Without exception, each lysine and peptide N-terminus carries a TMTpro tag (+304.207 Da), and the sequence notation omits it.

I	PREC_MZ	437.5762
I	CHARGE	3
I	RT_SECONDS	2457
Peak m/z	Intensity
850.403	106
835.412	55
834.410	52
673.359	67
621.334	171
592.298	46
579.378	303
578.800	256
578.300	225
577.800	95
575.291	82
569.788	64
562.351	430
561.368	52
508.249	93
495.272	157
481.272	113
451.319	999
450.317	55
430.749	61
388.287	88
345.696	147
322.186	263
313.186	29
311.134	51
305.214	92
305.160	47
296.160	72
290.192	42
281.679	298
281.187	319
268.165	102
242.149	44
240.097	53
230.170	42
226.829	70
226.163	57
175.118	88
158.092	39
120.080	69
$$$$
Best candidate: RGGDLGEFR
Match confidence: 0.99
Could also be: none
PTMs: only the fixed ones; Monoisotopic mass: 1309.7063 Da; Share of listed intensity explained: 25%; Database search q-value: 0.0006
Annotation:
m/z 120.08: imm F
m/z 158.09: y1-NH3+
m/z 175.12: y1+
m/z 305.16: y2-NH3+
m/z 305.21: intact tag
m/z 322.19: y2+
m/z 345.70: b4++
m/z 430.75: b6++
m/z 495.27: b7++
m/z 508.25: y4+
m/z 621.33: y5+
m/z 673.36: b4-NH3+
m/z 850.40: y8+

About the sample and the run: Proteolysis was carried out with trypsin. Measured on Orbitrap Fusion Lumos.